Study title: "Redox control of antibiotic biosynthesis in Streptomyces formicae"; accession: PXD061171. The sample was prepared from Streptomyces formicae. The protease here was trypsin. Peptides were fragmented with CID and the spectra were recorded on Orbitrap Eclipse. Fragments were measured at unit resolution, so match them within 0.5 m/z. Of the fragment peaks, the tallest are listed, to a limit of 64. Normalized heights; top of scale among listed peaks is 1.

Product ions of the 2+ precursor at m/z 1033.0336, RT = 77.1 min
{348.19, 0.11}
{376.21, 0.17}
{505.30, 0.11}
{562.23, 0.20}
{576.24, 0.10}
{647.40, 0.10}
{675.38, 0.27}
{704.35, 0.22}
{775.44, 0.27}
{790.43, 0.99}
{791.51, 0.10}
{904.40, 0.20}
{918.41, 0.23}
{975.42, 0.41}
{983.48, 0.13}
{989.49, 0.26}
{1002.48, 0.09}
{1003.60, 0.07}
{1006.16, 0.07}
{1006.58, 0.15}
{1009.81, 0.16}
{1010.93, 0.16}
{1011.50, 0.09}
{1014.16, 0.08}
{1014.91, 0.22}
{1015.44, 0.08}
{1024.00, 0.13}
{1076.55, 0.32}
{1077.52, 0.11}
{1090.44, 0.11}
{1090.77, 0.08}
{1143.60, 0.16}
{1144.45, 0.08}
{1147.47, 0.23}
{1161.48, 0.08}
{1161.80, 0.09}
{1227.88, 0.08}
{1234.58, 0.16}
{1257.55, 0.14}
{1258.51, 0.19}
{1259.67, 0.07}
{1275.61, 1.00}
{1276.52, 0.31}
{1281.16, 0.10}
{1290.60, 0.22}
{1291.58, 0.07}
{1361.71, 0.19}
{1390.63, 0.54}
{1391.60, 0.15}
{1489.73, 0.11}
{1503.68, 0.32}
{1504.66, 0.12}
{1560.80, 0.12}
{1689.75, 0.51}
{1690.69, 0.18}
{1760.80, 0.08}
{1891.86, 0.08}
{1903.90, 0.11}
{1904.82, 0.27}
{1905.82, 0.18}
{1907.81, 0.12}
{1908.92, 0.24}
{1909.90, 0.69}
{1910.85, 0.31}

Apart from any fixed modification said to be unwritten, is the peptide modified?
Yes, it carries a TMTpro tag on the N-terminus.

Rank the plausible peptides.
[+304.2071]-AWLDQATAEAGAAATASR
Estimated confidence: 99%
Other possibilities: none

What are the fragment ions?
1275.61 = y14; 790.43 = b4; 1390.63 = y15; 1689.75 = y17; 975.42 = y11; 1076.55 = y12; 1503.68 = y16; 1276.52 = y14 isotope; 775.44 = y9; 675.38 = b3; 989.49 = b6; 1147.47 = y13; 918.41 = b5; 1290.60 = b9; 704.35 = y8; 562.23 = b2; 904.40 = y10; 1361.71 = b10; 1258.51 = y14-NH3; 1690.69 = y17 isotope; 376.21 = b1; 1143.60 = b8-H2O; 1391.60 = y15 isotope; 1257.55 = y14-H2O; 1024.00 = prec-H2O++; 1504.66 = y16 isotope; 1560.80 = b13; 1090.44 = b7; 348.19 = a1; 505.30 = y5; 1077.52 = y12 isotope; 1489.73 = b12; 791.51 = b4 isotope; 576.24 = y6; 647.40 = a3 or y7; 1161.48 = b8; 1259.67 = y14-NH3 isotope; 1291.58 = b9 isotope